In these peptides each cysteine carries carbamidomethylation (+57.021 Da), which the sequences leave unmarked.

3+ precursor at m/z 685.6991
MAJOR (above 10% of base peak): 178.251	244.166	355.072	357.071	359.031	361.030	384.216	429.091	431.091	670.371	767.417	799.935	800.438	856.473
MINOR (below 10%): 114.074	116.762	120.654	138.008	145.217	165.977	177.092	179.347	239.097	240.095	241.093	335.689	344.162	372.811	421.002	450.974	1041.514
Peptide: SGAQLPQRPGAPGAPPAANAAR, probability 60%
Neutral mass: 2054.075 Da
Marked peaks: y7 2+ (335.69), b4 (344.16), y8 2+ (384.22), y7 (670.37), y8 (767.42), y17 2+ (799.94), y17 2+ 13C (800.44), y18 2+ (856.47)

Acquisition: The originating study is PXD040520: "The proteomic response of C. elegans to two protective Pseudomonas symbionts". Sample origin: Caenorhabditis elegans. Conditions of this sample: material: whole body; genotype: wild type; treatment: Pseudomonas lurida MYb11; time: 12 h post L4 (young adult); medium: peptone-free medium plates. Cleaved with trypsin. Peptides were fragmented with HCD and the spectra were recorded on Orbitrap Fusion Lumos.